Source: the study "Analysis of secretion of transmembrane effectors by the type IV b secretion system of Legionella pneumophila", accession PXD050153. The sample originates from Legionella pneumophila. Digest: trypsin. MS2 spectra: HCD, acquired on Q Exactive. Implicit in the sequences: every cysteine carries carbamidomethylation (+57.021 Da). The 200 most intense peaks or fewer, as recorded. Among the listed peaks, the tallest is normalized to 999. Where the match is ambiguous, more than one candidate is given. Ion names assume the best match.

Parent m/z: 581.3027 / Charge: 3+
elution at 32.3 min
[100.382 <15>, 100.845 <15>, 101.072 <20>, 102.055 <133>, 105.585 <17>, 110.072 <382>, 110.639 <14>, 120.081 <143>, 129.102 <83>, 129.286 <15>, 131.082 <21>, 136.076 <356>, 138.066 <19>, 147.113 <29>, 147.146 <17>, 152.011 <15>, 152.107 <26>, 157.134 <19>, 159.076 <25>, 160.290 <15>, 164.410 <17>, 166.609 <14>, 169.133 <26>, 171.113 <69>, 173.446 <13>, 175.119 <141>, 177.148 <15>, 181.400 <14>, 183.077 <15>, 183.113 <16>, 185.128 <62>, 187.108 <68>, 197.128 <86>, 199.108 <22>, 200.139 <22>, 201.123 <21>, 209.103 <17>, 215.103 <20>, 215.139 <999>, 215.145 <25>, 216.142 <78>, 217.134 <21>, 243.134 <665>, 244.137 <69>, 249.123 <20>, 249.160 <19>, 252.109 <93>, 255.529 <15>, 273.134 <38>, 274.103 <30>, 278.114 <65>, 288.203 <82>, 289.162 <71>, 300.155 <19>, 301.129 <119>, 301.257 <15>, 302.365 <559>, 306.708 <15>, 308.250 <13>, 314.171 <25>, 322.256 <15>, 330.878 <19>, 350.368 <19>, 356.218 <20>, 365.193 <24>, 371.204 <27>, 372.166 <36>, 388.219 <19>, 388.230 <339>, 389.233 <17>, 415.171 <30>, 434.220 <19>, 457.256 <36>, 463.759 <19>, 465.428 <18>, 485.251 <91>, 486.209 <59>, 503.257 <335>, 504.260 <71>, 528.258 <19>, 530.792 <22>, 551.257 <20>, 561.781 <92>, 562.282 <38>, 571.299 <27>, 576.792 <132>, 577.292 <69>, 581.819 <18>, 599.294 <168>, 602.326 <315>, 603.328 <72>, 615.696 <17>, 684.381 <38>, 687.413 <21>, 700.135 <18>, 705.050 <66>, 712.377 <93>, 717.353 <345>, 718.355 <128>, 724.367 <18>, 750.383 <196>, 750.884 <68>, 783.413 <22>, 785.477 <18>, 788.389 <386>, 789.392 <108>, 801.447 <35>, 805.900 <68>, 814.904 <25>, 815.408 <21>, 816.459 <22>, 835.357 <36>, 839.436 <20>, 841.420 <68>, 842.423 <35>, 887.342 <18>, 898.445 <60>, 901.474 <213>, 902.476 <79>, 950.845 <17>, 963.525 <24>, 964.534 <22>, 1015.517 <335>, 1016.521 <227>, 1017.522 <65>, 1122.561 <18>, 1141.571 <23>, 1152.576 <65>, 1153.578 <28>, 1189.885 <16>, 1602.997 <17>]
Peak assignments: 175.119 (y1+ +R), 289.162 (y2+ +N), 388.230 (y3+ +V), 503.257 (y4+ +D), 602.326 (y5+ +V), 717.353 (y6+ +D), 788.389 (y7+ +A), 901.474 (y8+ +L), 1015.517 (y9+ +N), 1152.576 (y10+ +H), 576.792 (y10++), 750.383 (y13++ +LAY), 814.904 (y14++ +E), 243.134 (b2+ +LE), 356.218 (b3+ +L), 841.420 (b7+), 371.204 (y3-NH3+), 485.251 (y4-H2O+), 805.900 (y14-H2O++), 1122.561 (b10-H2O+), 561.781 (b10-H2O++), 215.139 (a2+), 157.134 (internal LA-CO), 185.128 (internal LA), 187.108 (internal DV-CO), 215.103 (internal DV), 252.109 (internal HN), 273.134 (internal YH-CO), 300.155 (internal LAD), 301.129 (internal YH), 314.171 (internal ELA), 365.193 (internal HNL), 372.166 (internal AYH), 415.171 (internal YHN), 486.209 (internal AYHN), 528.258 (internal YHNL), 102.055 (imm(E)), 110.072 (imm(H)), 136.076 (imm(Y)), 216.142 (a2+ M+1), 244.137 (b2+ M+1), 389.233 (y3+ M+1), 504.260 (y4+ M+1), 562.282 (b10-H2O++ M+1), 577.292 (y10++ M+1), 603.328 (y5+ M+1), 718.355 (y6+ M+1), 750.884 (y13++ M+1), 789.392 (y7+ M+1), 815.408 (y14++ M+1), 842.423 (b7+ M+1), 902.476 (y8+ M+1), 1016.521 (y9+ M+1), 1017.522 (y9+ M+2), 1153.578 (y10+ M+1)
Putative peptide: LELAYHNLADVDVNR [almost certain, 99%]
Modified residues: none | Molecular formula: C76H120N22O25 | Theoretical neutral mass: 1740.8795 Da | Precursor mass error: +3.9 ppm | Measured neutral mass: 1740.886 Da | Stretches of unproven order: A4-Y5